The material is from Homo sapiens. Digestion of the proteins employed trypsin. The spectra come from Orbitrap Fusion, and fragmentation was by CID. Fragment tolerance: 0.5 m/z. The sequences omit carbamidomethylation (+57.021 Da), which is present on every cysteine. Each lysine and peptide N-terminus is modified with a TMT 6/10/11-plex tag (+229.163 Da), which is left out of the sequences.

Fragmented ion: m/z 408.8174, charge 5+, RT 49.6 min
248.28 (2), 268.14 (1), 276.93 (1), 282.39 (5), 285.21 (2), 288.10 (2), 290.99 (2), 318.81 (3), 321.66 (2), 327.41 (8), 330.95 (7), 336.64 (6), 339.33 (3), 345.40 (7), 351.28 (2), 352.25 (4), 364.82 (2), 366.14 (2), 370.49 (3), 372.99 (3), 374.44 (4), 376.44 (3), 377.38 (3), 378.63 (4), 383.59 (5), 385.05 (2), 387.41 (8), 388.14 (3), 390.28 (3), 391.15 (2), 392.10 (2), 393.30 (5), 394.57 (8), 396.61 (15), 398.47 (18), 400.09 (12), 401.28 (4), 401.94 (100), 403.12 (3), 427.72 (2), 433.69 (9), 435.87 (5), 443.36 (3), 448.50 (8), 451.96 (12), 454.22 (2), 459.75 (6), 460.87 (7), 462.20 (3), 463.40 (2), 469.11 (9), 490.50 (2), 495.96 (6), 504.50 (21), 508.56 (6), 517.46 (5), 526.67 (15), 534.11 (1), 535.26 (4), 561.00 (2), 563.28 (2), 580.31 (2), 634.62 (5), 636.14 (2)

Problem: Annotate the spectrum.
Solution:
m/z 535.26: y4
m/z 504.50: b6(2+)
m/z 469.11: b9(3+) +IFH
m/z 451.96: y7-H2O(2+)

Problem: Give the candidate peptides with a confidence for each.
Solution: RLPCNHIFHTSCLR - 98%

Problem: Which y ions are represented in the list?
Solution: y4.

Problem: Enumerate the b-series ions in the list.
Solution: b6 and b9.

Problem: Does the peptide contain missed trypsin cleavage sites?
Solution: Total missed: 1 (after R1).